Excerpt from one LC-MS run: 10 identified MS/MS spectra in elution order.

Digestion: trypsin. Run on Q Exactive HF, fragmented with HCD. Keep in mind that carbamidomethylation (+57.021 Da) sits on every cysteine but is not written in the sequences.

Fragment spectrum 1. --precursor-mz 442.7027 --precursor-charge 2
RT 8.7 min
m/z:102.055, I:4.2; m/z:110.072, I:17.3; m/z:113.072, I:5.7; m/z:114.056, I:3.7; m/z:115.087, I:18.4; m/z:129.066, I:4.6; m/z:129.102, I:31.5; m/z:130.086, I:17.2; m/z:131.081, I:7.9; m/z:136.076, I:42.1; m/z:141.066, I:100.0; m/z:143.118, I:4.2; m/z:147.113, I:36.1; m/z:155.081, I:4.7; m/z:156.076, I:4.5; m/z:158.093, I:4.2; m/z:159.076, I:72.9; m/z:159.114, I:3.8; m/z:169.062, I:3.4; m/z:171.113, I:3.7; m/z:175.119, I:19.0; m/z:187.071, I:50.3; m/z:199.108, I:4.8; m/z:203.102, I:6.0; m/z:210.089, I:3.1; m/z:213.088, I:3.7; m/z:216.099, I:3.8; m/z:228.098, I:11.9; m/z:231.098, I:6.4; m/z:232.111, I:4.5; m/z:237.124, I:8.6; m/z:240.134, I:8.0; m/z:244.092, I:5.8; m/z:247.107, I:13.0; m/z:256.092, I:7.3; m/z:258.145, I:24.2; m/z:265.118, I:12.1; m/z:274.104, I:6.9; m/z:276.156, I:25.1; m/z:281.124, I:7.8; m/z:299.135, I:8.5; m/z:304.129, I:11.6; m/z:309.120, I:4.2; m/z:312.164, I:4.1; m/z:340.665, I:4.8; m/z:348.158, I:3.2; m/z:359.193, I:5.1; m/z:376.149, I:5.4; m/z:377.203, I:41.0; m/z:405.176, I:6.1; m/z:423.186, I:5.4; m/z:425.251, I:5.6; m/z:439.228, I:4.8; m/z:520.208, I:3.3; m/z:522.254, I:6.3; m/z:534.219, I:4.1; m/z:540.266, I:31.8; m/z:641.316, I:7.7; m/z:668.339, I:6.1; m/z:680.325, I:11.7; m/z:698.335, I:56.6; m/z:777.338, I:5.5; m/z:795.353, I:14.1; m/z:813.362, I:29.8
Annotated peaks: 147.113 [y1+ +K] | 276.156 [y2+ +E] | 377.203 [y3+ +T] | 540.266 [y4+ +Y] | 641.316 [y5+ +T] | 698.335 [y6+ +G] | 813.362 [y7+ +D] | 187.071 [b2+ +AD] | 244.092 [b3+ +G] | 129.102 [y1-H2O+] | 130.086 [y1-NH3+] | 258.145 [y2-H2O+] | 359.193 [y3-H2O+] | 522.254 [y4-H2O+] | 680.325 [y6-H2O+] | 340.665 [y6-H2O++] | 795.353 [y7-H2O+] | 169.062 [b2-H2O+] | 159.076 [a2+] | 216.099 [a3+] | 203.102 [TE-CO internal] | 213.088 [TE-H2O internal] | 231.098 [TE internal] | 237.124 [TY-CO internal] | 247.107 [TY-H2O internal] | 256.092 [DGT-H2O internal] | 265.118 [TY internal] | 274.104 [DGT internal] | 423.186 [GTYT internal] | 102.055 [imm E] | 136.076 [imm Y]
Likeliest peptide: ADGTYTEK (99%)
Matched intensity: 65% | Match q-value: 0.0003 | Neutral mass: 883.391 Da | Order not fixed by the main ion series: none

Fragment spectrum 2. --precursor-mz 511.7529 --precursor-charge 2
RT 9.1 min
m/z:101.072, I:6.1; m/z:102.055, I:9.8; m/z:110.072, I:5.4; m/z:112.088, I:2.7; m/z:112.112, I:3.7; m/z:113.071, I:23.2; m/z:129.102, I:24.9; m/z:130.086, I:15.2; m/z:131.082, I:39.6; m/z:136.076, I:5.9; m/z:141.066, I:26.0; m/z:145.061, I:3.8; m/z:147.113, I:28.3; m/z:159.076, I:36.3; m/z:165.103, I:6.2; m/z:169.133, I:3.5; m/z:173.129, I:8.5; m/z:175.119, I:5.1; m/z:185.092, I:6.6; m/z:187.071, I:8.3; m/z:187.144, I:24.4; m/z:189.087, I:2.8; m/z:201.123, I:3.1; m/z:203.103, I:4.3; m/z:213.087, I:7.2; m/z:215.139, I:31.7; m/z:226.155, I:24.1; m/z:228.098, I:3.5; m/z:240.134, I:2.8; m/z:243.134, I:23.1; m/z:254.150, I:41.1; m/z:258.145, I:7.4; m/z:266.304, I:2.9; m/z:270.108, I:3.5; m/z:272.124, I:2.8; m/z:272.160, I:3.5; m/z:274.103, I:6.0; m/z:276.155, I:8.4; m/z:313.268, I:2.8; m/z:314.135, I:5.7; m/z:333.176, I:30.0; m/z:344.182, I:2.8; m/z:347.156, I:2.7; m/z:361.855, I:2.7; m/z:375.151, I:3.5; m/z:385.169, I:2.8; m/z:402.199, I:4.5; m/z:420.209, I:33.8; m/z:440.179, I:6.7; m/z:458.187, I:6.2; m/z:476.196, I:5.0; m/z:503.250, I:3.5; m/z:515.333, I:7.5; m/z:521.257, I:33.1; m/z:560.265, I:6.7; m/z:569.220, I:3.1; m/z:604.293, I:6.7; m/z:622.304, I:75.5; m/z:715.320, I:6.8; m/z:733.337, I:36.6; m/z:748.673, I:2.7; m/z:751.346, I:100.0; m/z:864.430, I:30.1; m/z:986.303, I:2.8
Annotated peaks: 147.113 [y1+ +K] | 276.155 [y2+ +E] | 333.176 [y3+ +G] | 420.209 [y4+ +S] | 521.257 [y5+ +T] | 622.304 [y6+ +T] | 751.346 [y7+ +E] | 864.430 [y8+ +I] | 159.076 [b2+ +GT] | 272.160 [b3+ +I] | 129.102 [y1-H2O+] | 130.086 [y1-NH3+] | 258.145 [y2-H2O+] | 402.199 [y4-H2O+] | 604.293 [y6-H2O+] | 733.337 [y7-H2O+] | 141.066 [b2-H2O+] | 254.150 [b3-H2O+] | 131.082 [a2+] | 145.061 [SG internal] | 185.092 [TT-H2O internal] | 187.071 [GE internal] | 187.144 [TI-CO internal] | 189.087 [TS internal] | 203.103 [TT internal] | 215.139 [TI internal] | 243.134 [IE internal] | 274.103 [SGE internal] | 344.182 [TIE internal] | 347.156 [TTSG internal] | 375.151 [TSGE internal] | 102.055 [imm E]
Likeliest peptide: GTIETTSGEK (99%)
Matched intensity: 79% | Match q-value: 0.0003 | Neutral mass: 1021.491 Da | Order not fixed by the main ion series: G1-T2

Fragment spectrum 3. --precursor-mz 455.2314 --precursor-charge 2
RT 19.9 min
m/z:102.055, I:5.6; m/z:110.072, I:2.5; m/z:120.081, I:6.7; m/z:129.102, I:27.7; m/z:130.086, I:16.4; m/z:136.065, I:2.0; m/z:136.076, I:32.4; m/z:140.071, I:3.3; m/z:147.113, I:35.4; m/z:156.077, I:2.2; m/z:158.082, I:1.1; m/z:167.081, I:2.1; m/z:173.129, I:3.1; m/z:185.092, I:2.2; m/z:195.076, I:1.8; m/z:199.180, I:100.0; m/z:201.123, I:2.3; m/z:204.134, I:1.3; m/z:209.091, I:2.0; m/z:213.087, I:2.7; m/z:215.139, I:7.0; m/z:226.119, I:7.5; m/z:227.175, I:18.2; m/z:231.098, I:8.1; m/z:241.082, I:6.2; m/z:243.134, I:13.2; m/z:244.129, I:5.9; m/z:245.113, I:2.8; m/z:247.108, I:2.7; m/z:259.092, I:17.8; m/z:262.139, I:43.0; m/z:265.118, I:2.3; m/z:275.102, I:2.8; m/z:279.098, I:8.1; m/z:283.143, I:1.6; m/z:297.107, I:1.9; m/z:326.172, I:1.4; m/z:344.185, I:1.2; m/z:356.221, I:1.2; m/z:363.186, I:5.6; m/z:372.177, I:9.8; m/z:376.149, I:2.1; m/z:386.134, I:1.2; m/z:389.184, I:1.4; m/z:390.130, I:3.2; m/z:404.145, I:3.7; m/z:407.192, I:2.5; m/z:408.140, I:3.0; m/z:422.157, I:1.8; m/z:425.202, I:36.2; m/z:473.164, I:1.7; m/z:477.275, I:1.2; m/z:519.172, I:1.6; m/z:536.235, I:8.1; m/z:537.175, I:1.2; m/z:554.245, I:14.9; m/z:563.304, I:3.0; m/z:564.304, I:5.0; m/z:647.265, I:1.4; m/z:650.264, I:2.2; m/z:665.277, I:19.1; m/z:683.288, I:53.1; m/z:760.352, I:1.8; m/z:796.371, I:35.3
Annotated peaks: 147.113 [y1+ +K] | 262.139 [y2+ +D] | 425.202 [y3+ +Y] | 554.245 [y4+ +E] | 683.288 [y5+ +E] | 796.371 [y6+ +L] | 227.175 [b2+ +LL] | 356.221 [b3+ +E] | 129.102 [y1-H2O+] | 130.086 [y1-NH3+] | 244.129 [y2-H2O+] | 245.113 [y2-NH3+] | 407.192 [y3-H2O+] | 536.235 [y4-H2O+] | 665.277 [y5-H2O+] | 199.180 [a2+] | 215.139 [LE-CO internal] | 231.098 [EE-CO internal] | 241.082 [EE-H2O internal] | 243.134 [LE internal] | 259.092 [EE internal] | 279.098 [YD internal] | 372.177 [LEE internal] | 390.130 [EYD-H2O internal] | 404.145 [EEY-H2O internal] | 408.140 [EYD internal] | 422.157 [EEY internal] | 102.055 [imm E] | 136.076 [imm Y]
Likeliest peptide: LLEEYDK (99%)
Matched intensity: 86% | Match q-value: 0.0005 | Neutral mass: 908.448 Da | Order not fixed by the main ion series: none

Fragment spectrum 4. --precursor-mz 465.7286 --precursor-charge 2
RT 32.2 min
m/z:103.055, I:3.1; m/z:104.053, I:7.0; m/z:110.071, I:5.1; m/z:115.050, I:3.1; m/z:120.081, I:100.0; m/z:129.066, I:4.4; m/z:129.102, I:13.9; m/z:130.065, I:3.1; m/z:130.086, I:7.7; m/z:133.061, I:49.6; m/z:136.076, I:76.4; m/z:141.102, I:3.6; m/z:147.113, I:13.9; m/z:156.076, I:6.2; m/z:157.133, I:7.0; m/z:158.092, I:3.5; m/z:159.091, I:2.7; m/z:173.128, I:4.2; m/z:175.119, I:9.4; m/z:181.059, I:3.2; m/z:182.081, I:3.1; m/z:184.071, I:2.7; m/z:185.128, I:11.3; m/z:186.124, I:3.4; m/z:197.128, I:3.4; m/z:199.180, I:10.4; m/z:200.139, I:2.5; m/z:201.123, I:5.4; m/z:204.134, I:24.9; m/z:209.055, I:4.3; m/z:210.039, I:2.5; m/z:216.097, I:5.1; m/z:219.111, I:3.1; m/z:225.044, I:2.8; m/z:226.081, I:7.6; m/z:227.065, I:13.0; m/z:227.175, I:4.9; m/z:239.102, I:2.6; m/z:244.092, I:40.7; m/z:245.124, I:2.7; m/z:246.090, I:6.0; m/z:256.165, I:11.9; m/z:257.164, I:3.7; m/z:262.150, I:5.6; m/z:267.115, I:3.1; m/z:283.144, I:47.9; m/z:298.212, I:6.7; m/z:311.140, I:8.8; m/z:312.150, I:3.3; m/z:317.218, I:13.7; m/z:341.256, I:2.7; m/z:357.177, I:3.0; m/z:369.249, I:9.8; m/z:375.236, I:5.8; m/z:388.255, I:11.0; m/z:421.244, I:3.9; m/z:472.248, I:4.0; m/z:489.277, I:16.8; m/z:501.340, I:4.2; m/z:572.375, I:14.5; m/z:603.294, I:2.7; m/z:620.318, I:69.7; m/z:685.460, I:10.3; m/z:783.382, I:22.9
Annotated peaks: 175.119 [y1+ +R] | 262.150 [y2+ +S] | 375.236 [y3+ +L] | 489.277 [y4+ +N] | 620.318 [y5+ +M] | 783.382 [y6+ +Y] | 311.140 [b2+ +FY] | 158.092 [y1-NH3+] | 245.124 [y2-NH3+] | 472.248 [y4-NH3+] | 603.294 [y5-NH3+] | 283.144 [a2+] | 173.128 [LS-CO internal] | 201.123 [LS internal] | 246.090 [MN internal] | 104.053 [imm M] | 120.081 [imm F] | 136.076 [imm Y]
Likeliest peptide: FYMNLSR (99%)
Matched intensity: 51% | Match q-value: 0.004 | Neutral mass: 929.443 Da | Order not fixed by the main ion series: none

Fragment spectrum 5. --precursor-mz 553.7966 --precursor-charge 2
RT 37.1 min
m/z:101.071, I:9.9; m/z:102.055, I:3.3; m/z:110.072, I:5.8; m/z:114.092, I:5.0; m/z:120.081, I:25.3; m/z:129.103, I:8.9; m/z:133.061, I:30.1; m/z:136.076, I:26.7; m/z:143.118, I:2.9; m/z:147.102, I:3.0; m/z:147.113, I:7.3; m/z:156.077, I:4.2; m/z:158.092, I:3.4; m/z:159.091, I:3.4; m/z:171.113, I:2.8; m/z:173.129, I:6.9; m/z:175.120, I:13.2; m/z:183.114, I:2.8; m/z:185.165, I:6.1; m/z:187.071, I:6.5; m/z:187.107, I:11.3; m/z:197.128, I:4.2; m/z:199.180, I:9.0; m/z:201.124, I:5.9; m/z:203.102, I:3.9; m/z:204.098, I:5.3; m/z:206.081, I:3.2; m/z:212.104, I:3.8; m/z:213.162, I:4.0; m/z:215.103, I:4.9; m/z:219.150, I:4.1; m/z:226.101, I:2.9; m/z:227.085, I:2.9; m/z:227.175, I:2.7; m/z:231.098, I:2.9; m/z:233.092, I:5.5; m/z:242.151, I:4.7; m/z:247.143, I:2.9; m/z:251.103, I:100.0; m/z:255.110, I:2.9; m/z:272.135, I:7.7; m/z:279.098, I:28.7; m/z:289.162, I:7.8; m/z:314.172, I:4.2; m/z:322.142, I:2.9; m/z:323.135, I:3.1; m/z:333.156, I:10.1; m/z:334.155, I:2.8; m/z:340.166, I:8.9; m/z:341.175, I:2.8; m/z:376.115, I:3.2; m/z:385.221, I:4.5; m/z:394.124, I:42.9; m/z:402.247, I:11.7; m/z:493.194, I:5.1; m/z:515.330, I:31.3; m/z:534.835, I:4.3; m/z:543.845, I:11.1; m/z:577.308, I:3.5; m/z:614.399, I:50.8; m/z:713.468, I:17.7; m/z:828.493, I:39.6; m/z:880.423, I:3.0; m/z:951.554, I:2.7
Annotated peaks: 175.120 [y1+ +R] | 289.162 [y2+ +N] | 402.247 [y3+ +L] | 515.330 [y4+ +I] | 614.399 [y5+ +V] | 713.468 [y6+ +V] | 828.493 [y7+ +D] | 279.098 [b2+ +DY] | 394.124 [b3+ +D] | 493.194 [b4+ +V] | 158.092 [y1-NH3+] | 272.135 [y2-NH3+] | 385.221 [y3-NH3+] | 376.115 [b3-H2O+] | 251.103 [a2+] | 187.107 [DV-CO internal] | 199.180 [IL-CO internal] | 215.103 [DV internal] | 227.175 [IL internal] | 314.172 [DVV internal] | 136.076 [imm Y]
Likeliest peptide: DYDVVILNR (99%)
Matched intensity: 63% | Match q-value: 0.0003 | Neutral mass: 1105.579 Da | Order not fixed by the main ion series: D1-Y2

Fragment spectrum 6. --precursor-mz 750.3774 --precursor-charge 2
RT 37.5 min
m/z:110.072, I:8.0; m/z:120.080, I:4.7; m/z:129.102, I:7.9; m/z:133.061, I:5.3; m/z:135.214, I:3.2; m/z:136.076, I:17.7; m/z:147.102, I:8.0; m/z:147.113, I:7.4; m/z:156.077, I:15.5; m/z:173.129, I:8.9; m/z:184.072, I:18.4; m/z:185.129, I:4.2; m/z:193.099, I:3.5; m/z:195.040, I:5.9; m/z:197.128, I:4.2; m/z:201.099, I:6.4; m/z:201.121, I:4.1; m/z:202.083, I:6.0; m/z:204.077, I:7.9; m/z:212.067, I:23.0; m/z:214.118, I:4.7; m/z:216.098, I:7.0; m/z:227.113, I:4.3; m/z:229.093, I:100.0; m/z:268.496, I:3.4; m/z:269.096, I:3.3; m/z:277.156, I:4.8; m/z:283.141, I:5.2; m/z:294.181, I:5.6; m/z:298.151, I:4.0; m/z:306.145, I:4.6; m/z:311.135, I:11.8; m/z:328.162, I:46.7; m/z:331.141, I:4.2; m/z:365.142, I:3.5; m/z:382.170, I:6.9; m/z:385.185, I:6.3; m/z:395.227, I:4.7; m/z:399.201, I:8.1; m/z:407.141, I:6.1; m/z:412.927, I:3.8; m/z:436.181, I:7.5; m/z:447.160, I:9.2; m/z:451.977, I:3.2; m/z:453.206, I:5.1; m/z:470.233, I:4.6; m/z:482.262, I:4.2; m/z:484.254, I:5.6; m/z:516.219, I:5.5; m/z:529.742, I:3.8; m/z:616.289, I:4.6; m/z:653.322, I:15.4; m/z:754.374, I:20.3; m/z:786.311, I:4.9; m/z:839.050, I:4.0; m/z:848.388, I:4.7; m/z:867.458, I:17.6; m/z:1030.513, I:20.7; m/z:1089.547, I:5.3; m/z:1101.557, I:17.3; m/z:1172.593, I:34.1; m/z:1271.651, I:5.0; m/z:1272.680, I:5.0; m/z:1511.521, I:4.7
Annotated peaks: 147.113 [y1+ +K] | 294.181 [y2+ +F] | 395.227 [y3+ +T] | 482.262 [y4+ +S] | 653.322 [y6+ +GN] | 754.374 [y7+ +T] | 867.458 [y8+ +I] | 1030.513 [y9+ +Y] | 1101.557 [y10+ +A] | 1172.593 [y11+ +A] | 1271.651 [y12+ +V] | 229.093 [b2+ +NN] | 328.162 [b3+ +V] | 399.201 [b4+ +A] | 470.233 [b5+ +A] | 129.102 [y1-H2O+] | 277.156 [y2-NH3+] | 212.067 [b2-NH3+] | 311.135 [b3-NH3+] | 382.170 [b4-NH3+] | 453.206 [b5-NH3+] | 201.099 [a2+] | 184.072 [NS-H2O internal] | 202.083 [NS internal] | 214.118 [NV internal] | 306.145 [AAY internal] | 120.080 [imm F] | 136.076 [imm Y]
Likeliest peptide: NNVAAYITGNSTFK (99%)
Matched intensity: 69% | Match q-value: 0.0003 | Neutral mass: 1498.740 Da | Order not fixed by the main ion series: G9-N10

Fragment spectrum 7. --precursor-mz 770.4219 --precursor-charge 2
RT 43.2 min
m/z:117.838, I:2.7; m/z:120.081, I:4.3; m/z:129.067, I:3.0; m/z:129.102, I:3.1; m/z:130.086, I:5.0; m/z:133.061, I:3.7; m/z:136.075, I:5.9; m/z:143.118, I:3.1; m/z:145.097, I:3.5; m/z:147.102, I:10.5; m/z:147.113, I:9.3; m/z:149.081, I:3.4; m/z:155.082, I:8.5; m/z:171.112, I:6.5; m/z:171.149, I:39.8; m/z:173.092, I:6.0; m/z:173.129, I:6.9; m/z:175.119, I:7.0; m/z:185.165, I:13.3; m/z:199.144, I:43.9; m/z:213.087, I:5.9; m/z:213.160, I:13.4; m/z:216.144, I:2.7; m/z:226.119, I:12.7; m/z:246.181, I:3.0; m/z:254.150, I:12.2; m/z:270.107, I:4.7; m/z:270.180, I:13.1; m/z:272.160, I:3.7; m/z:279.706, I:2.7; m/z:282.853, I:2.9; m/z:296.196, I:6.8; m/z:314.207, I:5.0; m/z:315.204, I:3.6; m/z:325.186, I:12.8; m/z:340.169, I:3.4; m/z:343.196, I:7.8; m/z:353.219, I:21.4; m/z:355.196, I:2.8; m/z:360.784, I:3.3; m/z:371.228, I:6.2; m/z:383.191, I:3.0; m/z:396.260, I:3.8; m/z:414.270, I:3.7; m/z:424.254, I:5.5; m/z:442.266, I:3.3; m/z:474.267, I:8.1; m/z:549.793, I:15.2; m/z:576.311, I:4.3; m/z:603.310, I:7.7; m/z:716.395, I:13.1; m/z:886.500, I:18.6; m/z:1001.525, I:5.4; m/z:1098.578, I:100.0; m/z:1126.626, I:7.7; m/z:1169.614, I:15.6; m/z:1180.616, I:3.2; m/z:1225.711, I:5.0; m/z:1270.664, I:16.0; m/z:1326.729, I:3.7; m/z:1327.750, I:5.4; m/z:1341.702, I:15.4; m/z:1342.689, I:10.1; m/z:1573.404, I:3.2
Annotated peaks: 175.119 [y1+ +R] | 474.267 [y4+ +AVE] | 603.310 [y5+ +E] | 716.395 [y6+ +I] | 886.500 [y8+ +GI] | 1001.525 [y9+ +D] | 1098.578 [y10+ +P] | 549.793 [y10++] | 1169.614 [y11+ +A] | 1270.664 [y12+ +T] | 1341.702 [y13+ +A] | 199.144 [b2+ +VV] | 270.180 [b3+ +A] | 371.228 [b4+ +T] | 442.266 [b5+ +A] | 576.311 [y11-H2O++] | 353.219 [b4-H2O+] | 424.254 [b5-H2O+] | 171.149 [a2+] | 414.270 [a5+] | 143.118 [VA-CO internal] | 145.097 [AT-CO internal] | 155.082 [AT-H2O internal] | 171.112 [VA internal] | 173.092 [AT internal] | 213.087 [PD internal] | 254.150 [VAT-H2O internal] | 270.107 [PDG internal] | 272.160 [VAT internal] | 343.196 [VATA internal] | 383.191 [PDGI internal]
Likeliest peptide: VVATAPDGIIEAVER (99%)
Matched intensity: 69% | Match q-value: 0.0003 | Neutral mass: 1538.829 Da | Order not fixed by the main ion series: G8-I9, A12-E14

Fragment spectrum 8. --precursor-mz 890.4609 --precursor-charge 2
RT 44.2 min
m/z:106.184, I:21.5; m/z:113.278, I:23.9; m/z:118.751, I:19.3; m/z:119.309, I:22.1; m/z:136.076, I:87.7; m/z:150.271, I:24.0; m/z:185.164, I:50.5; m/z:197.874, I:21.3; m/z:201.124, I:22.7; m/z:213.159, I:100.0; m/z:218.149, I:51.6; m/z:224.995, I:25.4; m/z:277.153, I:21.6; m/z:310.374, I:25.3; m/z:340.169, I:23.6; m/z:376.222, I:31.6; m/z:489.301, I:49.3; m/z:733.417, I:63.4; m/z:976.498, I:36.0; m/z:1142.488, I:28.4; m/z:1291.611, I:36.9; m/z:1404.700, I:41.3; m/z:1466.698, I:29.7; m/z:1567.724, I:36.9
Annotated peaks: 218.149 [y2+ +AK] | 733.417 [y7+] | 976.498 [y9+ +NE] | 1404.700 [y13+] | 213.159 [b2+ +LV] | 376.222 [b3+ +Y] | 489.301 [b4+ +L] | 1291.611 [b11+] | 201.124 [y2-NH3+] | 185.164 [a2+] | 277.153 [YL internal] | 136.076 [imm Y]
Likeliest peptide: LVYLEGENEPFTGIAK (90%)
Matched intensity: 66% | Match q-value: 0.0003 | Neutral mass: 1778.907 Da | Order not fixed by the main ion series: L1-V2, E5-E7, N8-E9, P10-F11, T12-I14, A15-K16

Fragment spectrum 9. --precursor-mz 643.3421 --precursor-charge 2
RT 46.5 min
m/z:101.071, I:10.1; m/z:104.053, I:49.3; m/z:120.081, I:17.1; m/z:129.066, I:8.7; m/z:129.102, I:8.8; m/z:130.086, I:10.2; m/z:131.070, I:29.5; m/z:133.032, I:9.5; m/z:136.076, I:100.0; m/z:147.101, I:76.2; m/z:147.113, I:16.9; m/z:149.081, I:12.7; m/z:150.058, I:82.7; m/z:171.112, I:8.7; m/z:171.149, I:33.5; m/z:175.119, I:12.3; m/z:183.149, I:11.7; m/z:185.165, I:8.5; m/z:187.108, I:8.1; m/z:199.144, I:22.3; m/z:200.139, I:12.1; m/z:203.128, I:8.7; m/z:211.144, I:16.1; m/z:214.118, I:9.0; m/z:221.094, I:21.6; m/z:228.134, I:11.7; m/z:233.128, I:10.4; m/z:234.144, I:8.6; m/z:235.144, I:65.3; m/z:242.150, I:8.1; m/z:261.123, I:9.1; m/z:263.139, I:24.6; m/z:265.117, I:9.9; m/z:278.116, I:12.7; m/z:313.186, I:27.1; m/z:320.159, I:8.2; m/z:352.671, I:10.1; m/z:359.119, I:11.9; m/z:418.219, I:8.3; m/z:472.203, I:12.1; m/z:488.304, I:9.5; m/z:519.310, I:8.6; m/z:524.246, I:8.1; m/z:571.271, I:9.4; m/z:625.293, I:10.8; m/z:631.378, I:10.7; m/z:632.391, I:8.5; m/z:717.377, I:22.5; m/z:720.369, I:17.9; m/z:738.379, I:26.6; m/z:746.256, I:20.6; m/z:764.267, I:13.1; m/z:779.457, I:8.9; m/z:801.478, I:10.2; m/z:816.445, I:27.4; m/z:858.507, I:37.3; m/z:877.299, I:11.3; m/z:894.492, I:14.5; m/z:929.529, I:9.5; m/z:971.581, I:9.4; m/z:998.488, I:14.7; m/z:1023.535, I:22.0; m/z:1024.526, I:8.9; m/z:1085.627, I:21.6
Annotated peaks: 147.113 [y1+ +K] | 234.144 [y2+ +S] | 519.310 [y5+ +SVV] | 632.391 [y6+ +L] | 779.457 [y7+ +F] | 894.492 [y8+ +D] | 1023.535 [y9+ +E] | 263.139 [b2+ +VY] | 129.102 [y1-H2O+] | 130.086 [y1-NH3+] | 235.144 [a2+] | 120.081 [imm F] | 136.076 [imm Y]
Likeliest peptide: VYEDFLSVVSK (90%)
Matched intensity: 26% | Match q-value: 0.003 | Neutral mass: 1284.670 Da | Order not fixed by the main ion series: V1-Y2, S7-V9

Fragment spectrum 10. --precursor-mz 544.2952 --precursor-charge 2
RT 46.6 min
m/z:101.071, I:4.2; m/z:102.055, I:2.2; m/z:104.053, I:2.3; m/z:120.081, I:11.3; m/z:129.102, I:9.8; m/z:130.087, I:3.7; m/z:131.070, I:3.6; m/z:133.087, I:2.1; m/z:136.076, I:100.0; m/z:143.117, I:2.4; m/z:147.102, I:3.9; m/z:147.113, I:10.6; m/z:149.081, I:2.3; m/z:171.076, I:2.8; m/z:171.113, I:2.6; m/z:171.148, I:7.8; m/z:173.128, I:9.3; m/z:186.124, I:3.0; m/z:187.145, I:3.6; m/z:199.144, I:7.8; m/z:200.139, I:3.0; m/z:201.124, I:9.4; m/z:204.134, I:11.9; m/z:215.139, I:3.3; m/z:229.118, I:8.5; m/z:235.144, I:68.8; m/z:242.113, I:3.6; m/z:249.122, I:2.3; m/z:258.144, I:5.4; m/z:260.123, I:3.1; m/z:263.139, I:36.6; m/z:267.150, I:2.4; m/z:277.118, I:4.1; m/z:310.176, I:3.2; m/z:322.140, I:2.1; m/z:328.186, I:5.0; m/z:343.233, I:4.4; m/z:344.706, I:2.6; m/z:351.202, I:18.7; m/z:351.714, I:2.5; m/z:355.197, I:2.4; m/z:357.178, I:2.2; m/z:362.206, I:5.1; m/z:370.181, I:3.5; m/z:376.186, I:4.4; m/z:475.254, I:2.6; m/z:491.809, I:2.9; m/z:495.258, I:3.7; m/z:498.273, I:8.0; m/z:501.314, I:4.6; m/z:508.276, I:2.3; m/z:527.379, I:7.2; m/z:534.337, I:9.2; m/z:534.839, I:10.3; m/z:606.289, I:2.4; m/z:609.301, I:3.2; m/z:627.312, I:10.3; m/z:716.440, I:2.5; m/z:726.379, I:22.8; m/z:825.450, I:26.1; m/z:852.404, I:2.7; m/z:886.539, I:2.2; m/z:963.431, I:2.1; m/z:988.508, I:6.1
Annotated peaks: 147.113 [y1+ +K] | 204.134 [y2+ +G] | 351.202 [y3+ +F] | 498.273 [y4+ +F] | 627.312 [y5+ +E] | 726.379 [y6+ +V] | 825.450 [y7+ +V] | 988.508 [y8+ +Y] | 263.139 [b2+ +VY] | 362.206 [b3+ +V] | 129.102 [y1-H2O+] | 130.087 [y1-NH3+] | 186.124 [y2-H2O+] | 609.301 [y5-H2O+] | 235.144 [a2+] | 171.148 [VV-CO internal] | 199.144 [VV internal] | 201.124 [VE-CO internal] | 229.118 [VE internal] | 249.122 [EF-CO internal] | 277.118 [EF internal] | 310.176 [VVE-H2O internal] | 328.186 [VVE internal] | 376.186 [VEF internal] | 475.254 [VVEF internal] | 102.055 [imm E] | 120.081 [imm F] | 136.076 [imm Y]
Likeliest peptide: VYVVEFFGK (99%)
Matched intensity: 76% | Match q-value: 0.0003 | Neutral mass: 1086.576 Da | Order not fixed by the main ion series: none